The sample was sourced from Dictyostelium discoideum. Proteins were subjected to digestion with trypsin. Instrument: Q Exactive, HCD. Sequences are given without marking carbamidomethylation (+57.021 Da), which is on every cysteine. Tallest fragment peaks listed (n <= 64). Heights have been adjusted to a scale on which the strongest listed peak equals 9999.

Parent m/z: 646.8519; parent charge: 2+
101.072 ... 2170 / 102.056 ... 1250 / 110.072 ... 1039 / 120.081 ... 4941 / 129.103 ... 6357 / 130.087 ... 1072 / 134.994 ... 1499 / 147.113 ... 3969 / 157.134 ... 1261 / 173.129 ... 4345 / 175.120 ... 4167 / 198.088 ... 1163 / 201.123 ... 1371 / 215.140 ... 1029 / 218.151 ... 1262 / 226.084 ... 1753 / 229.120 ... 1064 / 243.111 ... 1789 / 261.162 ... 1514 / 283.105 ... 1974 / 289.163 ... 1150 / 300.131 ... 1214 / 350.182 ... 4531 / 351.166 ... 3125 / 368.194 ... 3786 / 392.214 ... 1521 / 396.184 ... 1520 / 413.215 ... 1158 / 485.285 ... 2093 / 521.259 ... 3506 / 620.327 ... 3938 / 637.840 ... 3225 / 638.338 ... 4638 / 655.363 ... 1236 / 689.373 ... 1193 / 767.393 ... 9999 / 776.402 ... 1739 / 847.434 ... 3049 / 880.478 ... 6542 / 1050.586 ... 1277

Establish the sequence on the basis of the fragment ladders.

The neutral mass of the precursor (m/z 646.8519, 2+) is 1291.689 Da.

y ions, from the C-terminus, starting at water plus a proton (19.018):
y1 147.113: +128.095 = K
y2 218.151: +71.038 = A
y4 392.214: +174.063 = tentatively S + S
y5 521.259: +129.045 = E
y6 620.327: +99.068 = V
y7 767.393: +147.066 = F
y8 880.478: +113.085 = L/I
y10 1050.586: +170.108 = a gap, perhaps A + V, or G + L/I
Going from the last y ion to the whole peptide (MH+): 242.11 = a gap, perhaps E + L/I, or N + Q

We read the b series from the N-terminus, starting from a proton (1.007):
b2 243.111: +242.104 = a gap, perhaps N + Q
b3 300.131: +57.020 = G
b4 413.215: +113.084 = L/I

Combined: [gap 242.104]GLLFVE[gap 174.063]AK. These steps give only the mass of each gap. L stands for leucine or isoleucine, which have the same mass.

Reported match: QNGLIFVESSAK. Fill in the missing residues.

The gap of 242.104 is QN, calculated 242.102.
The gap of 174.063 is SS, calculated 174.064.
The peptide's calculated mass is 1291.677 Da.

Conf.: 0.99
Assigned peaks: a1 = 101.072; imm. E = 102.056; imm. F = 120.081; y1-H2O = 129.103; y1-NH3 = 130.087; y1 = 147.113; y2-NH3 = 201.123; y2 = 218.151; b2-NH3 = 226.084; VE internal = 229.120; b2 = 243.111; IF internal = 261.162; b3-NH3 = 283.105; b3 = 300.131; y4 = 392.214; b4-NH3 = 396.184; b4 = 413.215; y5 = 521.259; y6 = 620.327; prec-H2O(2+) = 637.840; prec-NH3(2+) = 638.338; b6-H2O = 655.363; y7 = 767.393; y8 = 880.478; y10 = 1050.586